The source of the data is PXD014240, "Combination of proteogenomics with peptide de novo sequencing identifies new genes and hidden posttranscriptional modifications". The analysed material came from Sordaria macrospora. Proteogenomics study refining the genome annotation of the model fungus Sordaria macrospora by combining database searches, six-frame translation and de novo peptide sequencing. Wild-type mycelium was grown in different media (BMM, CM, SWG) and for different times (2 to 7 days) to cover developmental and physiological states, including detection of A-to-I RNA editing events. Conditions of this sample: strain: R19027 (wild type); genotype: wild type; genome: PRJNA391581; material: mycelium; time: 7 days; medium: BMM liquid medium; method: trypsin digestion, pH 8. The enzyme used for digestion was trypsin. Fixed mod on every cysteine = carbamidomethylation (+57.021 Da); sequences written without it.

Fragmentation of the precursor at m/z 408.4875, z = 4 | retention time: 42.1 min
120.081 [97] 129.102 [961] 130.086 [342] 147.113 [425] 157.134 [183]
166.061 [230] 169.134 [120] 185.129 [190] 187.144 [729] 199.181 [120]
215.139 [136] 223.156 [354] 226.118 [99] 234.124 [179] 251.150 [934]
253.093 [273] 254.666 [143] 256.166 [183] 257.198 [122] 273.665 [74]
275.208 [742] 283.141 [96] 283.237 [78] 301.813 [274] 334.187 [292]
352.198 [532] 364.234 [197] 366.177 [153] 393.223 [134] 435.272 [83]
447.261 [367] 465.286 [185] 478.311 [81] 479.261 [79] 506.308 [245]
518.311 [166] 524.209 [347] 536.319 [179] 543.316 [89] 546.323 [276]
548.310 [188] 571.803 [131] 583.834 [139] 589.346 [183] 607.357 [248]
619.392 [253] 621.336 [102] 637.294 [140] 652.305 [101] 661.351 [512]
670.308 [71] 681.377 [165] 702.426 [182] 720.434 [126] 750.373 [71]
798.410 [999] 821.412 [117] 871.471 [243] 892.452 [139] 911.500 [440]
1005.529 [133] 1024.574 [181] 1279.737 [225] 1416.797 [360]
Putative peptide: TIHLAALLHDVGDKK - 0.99
Monoisotopic mass: 1629.9202 Da; Mass error: +0.4 ppm; Explained intensity: 76%; Organism: Sordaria macrospora; Residues whose order the peaks leave open: T1-I2, G12-D13
Annotated peaks: y1 at 147.113; y2 at 275.208; y4 at 447.261; y5 at 546.323; y5++ at 273.665; y6 at 661.351; y7 at 798.410; y8 at 911.500; y9 at 1024.574; y10++ at 548.310; y11++ at 583.834; y12 at 1279.737; y13 at 1416.797; b2 at 215.139; b3 at 352.198; b4 at 465.286; b5 at 536.319; b6 at 607.357; b7 at 720.434; b10++ at 543.316; y1-H2O at 129.102; y1-NH3 at 130.086; y2-H2O at 257.198; b3-H2O at 334.187; b5-H2O at 518.311; b6-H2O at 589.346; b7-H2O at 702.426; a2 at 187.144; internal-LA-CO at 157.134; internal-LA at 185.129; internal-IH-CO at 223.156; internal-IH at 251.150; internal-HD at 253.093; internal-LAA at 256.166; internal-IHL at 364.234; internal-LHD at 366.177; internal-HLAA at 393.223; internal-IHLA at 435.272; internal-LLHD at 479.261